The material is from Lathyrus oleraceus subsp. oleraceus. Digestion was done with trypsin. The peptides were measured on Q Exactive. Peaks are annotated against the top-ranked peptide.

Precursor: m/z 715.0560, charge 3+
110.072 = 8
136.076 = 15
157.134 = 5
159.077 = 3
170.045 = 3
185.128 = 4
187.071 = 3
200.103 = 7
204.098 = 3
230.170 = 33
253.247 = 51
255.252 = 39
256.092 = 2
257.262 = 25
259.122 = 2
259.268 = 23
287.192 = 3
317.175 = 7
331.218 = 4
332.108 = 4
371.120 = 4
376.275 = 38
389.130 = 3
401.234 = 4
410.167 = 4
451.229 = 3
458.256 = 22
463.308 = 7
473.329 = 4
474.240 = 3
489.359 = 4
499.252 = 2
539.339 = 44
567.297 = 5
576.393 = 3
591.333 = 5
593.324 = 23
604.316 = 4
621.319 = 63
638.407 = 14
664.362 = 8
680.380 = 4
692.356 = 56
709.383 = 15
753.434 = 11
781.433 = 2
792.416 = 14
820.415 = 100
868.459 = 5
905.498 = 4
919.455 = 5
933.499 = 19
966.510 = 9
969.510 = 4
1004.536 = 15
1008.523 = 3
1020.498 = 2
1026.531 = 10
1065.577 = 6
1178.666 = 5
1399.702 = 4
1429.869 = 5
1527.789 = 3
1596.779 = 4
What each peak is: 136.08 imm Y; 157.13 int IA-CO; 159.08 int GT; 185.13 int IA; 200.10 int AQ; 230.17 cleaved tag; 287.19 b1; 332.11 int TDD; 376.28 y1; 389.13 int GTDD; 401.23 b2; 458.26 b3; 539.34 y2; 593.32 a4; 621.32 b4; 638.41 y3; 664.36 a5; 692.36 b5; 709.38 precursor-NH3+++; 753.43 y4; 792.42 a6; 820.42 b6; 868.46 y5; 905.50 a7; 933.50 b7; 969.51 y6; 1004.54 b8; 1008.52 y7-H2O; 1026.53 y7
Likeliest peptide: (tmt)-GNGYAQIAIGTDDVYK(tmt)
Probability correct: 99%
Lower-ranked matches: none found
Mods: a TMT 6/10/11-plex tag on the N-terminus and a TMT 6/10/11-plex tag on K16 | Formula: C90[13C]8H153N21[15N]2O30 | Monoisotopic mass: 2142.1363 Da | Mass error: +4.6 ppm | Intensity explained: 67% | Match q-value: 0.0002 | Protein's organism: Pisum sativum